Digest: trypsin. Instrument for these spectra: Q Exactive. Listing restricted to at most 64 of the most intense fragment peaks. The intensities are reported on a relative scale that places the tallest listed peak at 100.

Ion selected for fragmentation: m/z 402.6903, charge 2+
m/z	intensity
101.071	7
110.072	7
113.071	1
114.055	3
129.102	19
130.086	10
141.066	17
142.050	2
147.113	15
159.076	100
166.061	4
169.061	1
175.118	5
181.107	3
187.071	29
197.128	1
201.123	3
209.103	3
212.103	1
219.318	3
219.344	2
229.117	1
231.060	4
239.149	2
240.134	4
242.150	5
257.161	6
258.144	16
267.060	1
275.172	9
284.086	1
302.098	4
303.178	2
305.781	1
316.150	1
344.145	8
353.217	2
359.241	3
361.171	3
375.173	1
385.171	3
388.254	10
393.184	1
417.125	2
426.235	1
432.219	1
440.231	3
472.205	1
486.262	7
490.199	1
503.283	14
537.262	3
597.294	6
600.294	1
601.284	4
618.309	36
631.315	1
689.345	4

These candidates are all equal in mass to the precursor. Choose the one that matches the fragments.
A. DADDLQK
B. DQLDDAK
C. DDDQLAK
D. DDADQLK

(A)
A count of matched b and y ions gives 9 for A, 3 for B, 3 for C and 7 for D.

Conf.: 0.99
Ions assigned:
m/z 101.071: Q immonium
m/z 129.102: y1-H2O
m/z 130.086: y1-NH3
m/z 147.113: y1
m/z 159.076: a2
m/z 169.061: b2-H2O
m/z 187.071: b2
m/z 201.123: DL-CO internal
m/z 229.117: DL internal
m/z 231.060: DD internal
m/z 242.150: LQ internal
m/z 257.161: y2-H2O
m/z 258.144: y2-NH3
m/z 275.172: y2
m/z 284.086: b3-H2O
m/z 302.098: b3
m/z 344.145: DDL internal
m/z 388.254: y3
m/z 417.125: b4
m/z 472.205: DDLQ internal
m/z 503.283: y4
m/z 600.294: y5-H2O
m/z 601.284: y5-NH3
m/z 618.309: y5
m/z 689.345: y6